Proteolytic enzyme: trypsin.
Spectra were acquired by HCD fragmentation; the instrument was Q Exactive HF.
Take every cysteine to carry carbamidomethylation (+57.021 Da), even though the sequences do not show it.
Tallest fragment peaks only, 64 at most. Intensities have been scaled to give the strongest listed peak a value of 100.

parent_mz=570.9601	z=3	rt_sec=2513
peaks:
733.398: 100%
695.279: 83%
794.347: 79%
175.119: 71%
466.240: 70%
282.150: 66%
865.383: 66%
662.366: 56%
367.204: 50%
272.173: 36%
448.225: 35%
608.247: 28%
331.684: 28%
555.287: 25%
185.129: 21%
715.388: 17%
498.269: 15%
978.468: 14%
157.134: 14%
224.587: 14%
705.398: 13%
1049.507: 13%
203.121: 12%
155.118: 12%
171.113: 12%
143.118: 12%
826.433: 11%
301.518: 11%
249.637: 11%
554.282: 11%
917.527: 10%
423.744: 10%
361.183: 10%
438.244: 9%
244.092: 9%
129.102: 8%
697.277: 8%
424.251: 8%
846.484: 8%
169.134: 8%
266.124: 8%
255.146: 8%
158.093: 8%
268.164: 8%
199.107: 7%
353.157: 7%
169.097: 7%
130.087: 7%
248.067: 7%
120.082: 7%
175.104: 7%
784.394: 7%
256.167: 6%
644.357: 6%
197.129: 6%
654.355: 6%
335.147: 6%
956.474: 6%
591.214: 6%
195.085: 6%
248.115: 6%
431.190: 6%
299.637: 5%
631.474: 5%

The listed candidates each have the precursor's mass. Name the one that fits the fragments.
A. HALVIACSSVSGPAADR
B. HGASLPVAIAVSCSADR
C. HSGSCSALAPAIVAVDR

HGASLPVAIAVSCSADR, choice B. Number of matched b and y ions: 2 for A, 20 for B and 2 for C.

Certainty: high
Assigned peaks:
143.12	internal VA-CO
157.13	internal AI-CO
158.09	y1-NH3
169.13	internal PV-CO
171.11	internal VA
175.12	y1
185.13	internal AI
195.09	b2
197.13	internal PV
248.12	b3-H2O
256.17	internal AIA
266.12	b3
268.16	internal PVA
282.15	b6 2+
331.68	b7 2+
335.15	b4-H2O
353.16	b4
361.18	y3
367.20	b8 2+
423.74	b9 2+
431.19	y4-NH3
438.24	a5
448.23	b5-H2O
466.24	b5
591.21	y5-NH3
608.25	y5
644.36	b7-H2O
662.37	b7
695.28	y6
715.39	b8-H2O
733.40	b8
794.35	y7
846.48	b9
865.38	y8
917.53	b10
978.47	y9
1049.51	y10